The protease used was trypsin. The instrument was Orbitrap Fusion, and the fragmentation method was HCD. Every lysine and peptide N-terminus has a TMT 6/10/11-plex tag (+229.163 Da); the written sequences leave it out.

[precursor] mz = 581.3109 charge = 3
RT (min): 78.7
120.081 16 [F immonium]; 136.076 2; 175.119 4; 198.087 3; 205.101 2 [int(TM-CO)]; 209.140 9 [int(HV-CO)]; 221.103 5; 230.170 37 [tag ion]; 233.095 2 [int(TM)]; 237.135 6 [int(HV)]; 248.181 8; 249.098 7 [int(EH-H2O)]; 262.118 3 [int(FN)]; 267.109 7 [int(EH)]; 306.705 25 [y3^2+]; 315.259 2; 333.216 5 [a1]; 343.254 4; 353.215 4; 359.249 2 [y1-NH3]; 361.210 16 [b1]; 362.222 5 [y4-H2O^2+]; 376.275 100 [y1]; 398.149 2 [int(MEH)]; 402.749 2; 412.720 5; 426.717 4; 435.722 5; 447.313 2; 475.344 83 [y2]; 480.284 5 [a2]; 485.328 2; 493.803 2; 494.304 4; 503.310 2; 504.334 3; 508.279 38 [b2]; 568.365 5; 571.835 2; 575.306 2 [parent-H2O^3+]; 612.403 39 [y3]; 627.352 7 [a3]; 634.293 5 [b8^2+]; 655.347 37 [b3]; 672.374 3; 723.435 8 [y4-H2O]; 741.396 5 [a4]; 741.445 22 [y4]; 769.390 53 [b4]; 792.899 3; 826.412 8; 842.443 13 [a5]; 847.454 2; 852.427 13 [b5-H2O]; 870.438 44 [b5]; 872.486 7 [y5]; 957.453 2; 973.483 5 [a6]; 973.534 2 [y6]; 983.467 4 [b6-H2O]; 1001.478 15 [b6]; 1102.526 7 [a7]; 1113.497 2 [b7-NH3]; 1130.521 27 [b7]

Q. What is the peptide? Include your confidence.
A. MFFNTMEHVK (prob. 0.99)

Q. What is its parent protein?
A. Muscle-specific protein 300 kDa (Msp300, M9MRD1), residues 2014 to 2023.